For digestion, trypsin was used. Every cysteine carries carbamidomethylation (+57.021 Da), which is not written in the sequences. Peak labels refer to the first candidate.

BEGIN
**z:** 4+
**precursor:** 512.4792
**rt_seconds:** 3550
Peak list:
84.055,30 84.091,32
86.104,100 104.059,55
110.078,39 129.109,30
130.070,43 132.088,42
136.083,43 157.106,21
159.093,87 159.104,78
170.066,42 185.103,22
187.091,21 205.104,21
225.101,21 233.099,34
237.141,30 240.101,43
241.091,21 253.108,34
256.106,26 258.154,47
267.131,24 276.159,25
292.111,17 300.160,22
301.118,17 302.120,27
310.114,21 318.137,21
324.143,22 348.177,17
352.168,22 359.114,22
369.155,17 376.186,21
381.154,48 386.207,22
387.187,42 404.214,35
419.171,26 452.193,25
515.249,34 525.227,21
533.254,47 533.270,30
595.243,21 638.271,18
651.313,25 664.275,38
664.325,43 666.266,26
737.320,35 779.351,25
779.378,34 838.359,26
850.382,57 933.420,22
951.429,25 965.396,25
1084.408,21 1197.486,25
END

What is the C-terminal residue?
Lysine (K).

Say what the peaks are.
{"y2": 276.159, "y3": 404.214, "y4": 533.254, "y4^2+": 267.131, "y5": 664.275, "y7": 965.396, "b3": 300.160, "b6": 651.313, "b8": 779.378, "b9": 850.382, "b10": 951.429, "b12": 1197.486, "y2-H2O": 258.154, "y2-NH3^2+": 130.070, "y3-H2O": 386.207, "y3-NH3": 387.187, "y4-H2O": 515.249, "y5-NH3^2+": 324.143, "b10-H2O": 933.420, "int HDG": 310.114, "int HDGA": 381.154, "immonium W": 159.093}

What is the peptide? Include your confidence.
IGEVHDGAATMDWMEQEK, probability 99%

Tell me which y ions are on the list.
y2, y3, y4, y5 and y7.

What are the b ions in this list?
b3, b6, b8, b9, b10 and b12.

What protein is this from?
Elongation factor G (fusA, P56002, Helicobacter pylori), residues 40 to 57.

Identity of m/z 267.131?
The identity of the m/z 267.131 peak is y4^2+: the last 4 residues (EQEK), charge 2+.